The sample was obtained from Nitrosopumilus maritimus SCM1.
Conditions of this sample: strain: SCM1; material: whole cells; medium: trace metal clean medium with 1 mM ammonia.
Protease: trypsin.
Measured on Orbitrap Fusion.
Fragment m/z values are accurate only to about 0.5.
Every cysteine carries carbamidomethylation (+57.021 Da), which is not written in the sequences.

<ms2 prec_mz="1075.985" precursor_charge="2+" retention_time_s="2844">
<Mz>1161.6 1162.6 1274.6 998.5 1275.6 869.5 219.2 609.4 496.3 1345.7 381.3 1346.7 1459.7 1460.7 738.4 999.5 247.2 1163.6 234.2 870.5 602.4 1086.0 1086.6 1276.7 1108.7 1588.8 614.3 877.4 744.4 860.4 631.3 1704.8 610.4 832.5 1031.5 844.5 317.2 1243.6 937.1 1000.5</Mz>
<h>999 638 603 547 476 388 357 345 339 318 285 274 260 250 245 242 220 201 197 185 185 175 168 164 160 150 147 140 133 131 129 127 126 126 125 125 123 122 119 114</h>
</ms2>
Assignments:
y2+: 234.2
y3+: 381.3
y4+: 496.3
y5+: 609.4
y6+: 738.4
y7+: 869.5
y8+: 998.5
y9+: 1161.6
y10+: 1274.6
y11+: 1345.7
y12+: 1459.7
y13+: 1588.8
b2+: 247.2
b8+: 877.4
b3-NH3+: 317.2
b8-NH3+: 860.4
a2+: 219.2
y5+ isotope: 610.4
y7+ isotope: 870.5
y8+ isotope: 999.5
y9+ isotope: 1162.6
y10+ isotope: 1275.6
y11+ isotope: 1346.7
y12+ isotope: 1460.7
Proposed peptides:
  VFSNDENALYEMELDFSK [almost certain]
Cleavages seen: 13 of 17; Species: Nitrosopumilus maritimus